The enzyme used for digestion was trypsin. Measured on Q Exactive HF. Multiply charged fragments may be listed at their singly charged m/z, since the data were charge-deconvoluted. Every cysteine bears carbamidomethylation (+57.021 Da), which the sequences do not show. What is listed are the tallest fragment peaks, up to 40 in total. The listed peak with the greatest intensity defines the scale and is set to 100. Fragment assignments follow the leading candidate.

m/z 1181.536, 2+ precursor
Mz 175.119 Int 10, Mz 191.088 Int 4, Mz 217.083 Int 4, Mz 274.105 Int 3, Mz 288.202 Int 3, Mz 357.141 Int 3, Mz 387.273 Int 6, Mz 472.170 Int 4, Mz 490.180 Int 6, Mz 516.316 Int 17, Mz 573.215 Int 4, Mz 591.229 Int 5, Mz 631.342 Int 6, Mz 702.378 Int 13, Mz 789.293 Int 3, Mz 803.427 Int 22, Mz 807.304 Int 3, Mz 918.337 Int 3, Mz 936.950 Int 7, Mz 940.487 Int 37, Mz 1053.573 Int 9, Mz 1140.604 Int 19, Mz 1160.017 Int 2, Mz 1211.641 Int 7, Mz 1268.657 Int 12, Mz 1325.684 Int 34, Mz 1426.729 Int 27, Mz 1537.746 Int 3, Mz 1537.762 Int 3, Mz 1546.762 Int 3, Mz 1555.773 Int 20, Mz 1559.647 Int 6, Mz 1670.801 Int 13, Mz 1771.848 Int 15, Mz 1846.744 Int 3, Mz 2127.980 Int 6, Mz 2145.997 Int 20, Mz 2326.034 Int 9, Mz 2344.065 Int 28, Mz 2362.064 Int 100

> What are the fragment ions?
175.119 y1 +R | 288.202 y2 +L | 387.273 y3 +V | 516.316 y4 +E | 631.342 y5 +D | 702.378 y6 +A | 803.427 y7 +T | 940.487 y8 +H | 1053.573 y9 +I | 1140.604 y10 +S | 1211.641 y11 +A | 1268.657 y12 +G | 1325.684 y13 +G | 1426.729 y14 +T | 1555.773 y15 +E | 1670.801 y16 +D | 1771.848 y17 +T | 936.950 y18(2+) +T | 2145.997 y21 +TGD | 217.083 b2 +TD | 490.180 b5 +TGD | 591.229 b6 +T | 807.304 b8 +TD | 1559.647 b16 | 1537.762 y15-H2O | 2127.980 y21-H2O | 357.141 b4-H2O | 472.170 b5-H2O | 573.215 b6-H2O | 789.293 b8-H2O | 918.337 b9-H2O | 2362.064 parent | 274.105 int DTG

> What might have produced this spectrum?
TDTGDTTDETGGASIHTADEVLR (very high, 99%)

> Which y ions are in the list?
y1, y2, y3, y4, y5, y6, y7, y8, y9, y10, y11, y12, y13, y14, y15, y16, y17, y18 and y21.

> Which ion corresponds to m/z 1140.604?
m/z: 1140.604 | Ion: y10 | Description: the last 10 residues (SIHTADEVLR), charge 1+

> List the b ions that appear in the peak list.
b2, b5, b6, b8 and b16.

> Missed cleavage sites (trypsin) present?
None were missed.